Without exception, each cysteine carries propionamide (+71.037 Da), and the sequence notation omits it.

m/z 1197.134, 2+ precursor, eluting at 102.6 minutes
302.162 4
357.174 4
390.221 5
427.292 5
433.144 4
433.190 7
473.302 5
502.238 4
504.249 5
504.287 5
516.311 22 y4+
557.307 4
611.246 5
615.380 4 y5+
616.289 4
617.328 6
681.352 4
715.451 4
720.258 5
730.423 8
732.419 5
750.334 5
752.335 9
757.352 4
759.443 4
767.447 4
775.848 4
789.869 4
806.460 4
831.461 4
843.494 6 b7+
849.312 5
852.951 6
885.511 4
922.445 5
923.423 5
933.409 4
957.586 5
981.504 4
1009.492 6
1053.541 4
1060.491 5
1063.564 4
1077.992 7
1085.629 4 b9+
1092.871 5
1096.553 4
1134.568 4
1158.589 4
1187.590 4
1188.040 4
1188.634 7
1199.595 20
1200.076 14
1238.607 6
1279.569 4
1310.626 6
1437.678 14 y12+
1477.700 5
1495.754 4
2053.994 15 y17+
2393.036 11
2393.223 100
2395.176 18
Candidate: LIIQDFILEATQDDYVLEVR, probability 0.90
Formula: C109H173N25O35
Share of listed intensity explained: 13%
Cleavages seen: 6 of 19
Protein match: Receptor-type tyrosine-protein phosphatase zeta (PTPRZ1, P23471)
Residues: 2165-2184

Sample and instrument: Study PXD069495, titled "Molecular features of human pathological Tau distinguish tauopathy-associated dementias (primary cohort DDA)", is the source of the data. The sample was sourced from Homo sapiens. Conditions of this sample: material: cerebral cortex; clinical group: chronic traumatic encephalopathy; extract: sarkosyl-insoluble fraction. Peptides were produced with trypsin as the protease. Tandem mass spectra were obtained on timsTOF Pro.